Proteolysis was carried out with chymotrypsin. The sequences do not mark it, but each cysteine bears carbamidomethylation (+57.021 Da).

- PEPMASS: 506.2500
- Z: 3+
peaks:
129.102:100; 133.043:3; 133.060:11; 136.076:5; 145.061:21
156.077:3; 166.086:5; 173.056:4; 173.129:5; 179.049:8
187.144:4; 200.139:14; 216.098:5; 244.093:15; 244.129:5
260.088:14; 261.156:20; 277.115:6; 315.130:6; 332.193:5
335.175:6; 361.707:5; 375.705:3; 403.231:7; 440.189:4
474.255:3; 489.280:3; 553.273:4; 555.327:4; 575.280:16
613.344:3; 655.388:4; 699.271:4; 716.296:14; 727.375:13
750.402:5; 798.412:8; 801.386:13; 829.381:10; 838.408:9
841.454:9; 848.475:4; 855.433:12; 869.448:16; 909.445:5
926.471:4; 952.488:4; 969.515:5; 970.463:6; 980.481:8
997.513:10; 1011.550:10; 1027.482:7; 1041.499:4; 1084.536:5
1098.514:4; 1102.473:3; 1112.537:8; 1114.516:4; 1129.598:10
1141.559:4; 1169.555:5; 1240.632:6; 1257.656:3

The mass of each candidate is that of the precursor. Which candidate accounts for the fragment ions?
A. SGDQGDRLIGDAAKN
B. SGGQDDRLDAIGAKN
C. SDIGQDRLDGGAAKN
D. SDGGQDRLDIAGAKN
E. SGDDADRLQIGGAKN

Candidate A.

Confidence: secure
Marked peaks:
133.06 y(1) +N
261.16 y(2) +K
332.19 y(3) +A
403.23 y(4) +A
575.28 y(6) +GD
1129.60 y(11)
1257.66 y(12) +Q
145.06 b(2) +SG
260.09 b(3) +D
716.30 b(7)
829.38 b(8) +L
1114.52 b(11) +IGD
244.13 y(2)-NH3
1240.63 y(12)-NH3
699.27 b(7)-NH3
801.39 a(8)
244.09 internal-GDA
315.13 internal-GDAA